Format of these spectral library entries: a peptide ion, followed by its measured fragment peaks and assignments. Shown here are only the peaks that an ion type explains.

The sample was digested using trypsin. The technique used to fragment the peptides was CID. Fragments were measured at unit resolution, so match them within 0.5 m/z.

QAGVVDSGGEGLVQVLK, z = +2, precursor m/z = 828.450
338.16 [0.056] = b4-18
339.18 [0.087] = b4-17
356.26 [0.067] = b4
438.33 [0.151] = b5-17
455.34 [0.042] = b5
487.33 [0.157] = y4
552.24 [0.114] = b6-18
639.29 [0.060] = b7-18
651.13 [0.089] = y13^2+
657.47 [0.094] = b7
729.01 [0.051] = y15^2+
756.57 [0.312] = y7
757.57 [0.060] = y7 13C
764.58 [0.076] = y16^2+
819.60 [1.000] = prec-18^2+
883.42 [0.063] = b10-17
885.65 [0.072] = y8
940.57 [0.050] = b11-17
942.58 [0.110] = y9
999.65 [0.274] = y10
1000.75 [0.045] = y10 13C
1053.56 [0.067] = b12-17
1086.64 [0.340] = y11
1087.76 [0.143] = y11 13C
1151.76 [0.067] = b13-18
1201.72 [0.683] = y12
1202.86 [0.223] = y12 13C
1300.82 [0.472] = y13
1301.84 [0.123] = y13 13C
1379.75 [0.102] = b15-17
1456.92 [0.069] = y15
P(correct): 0.99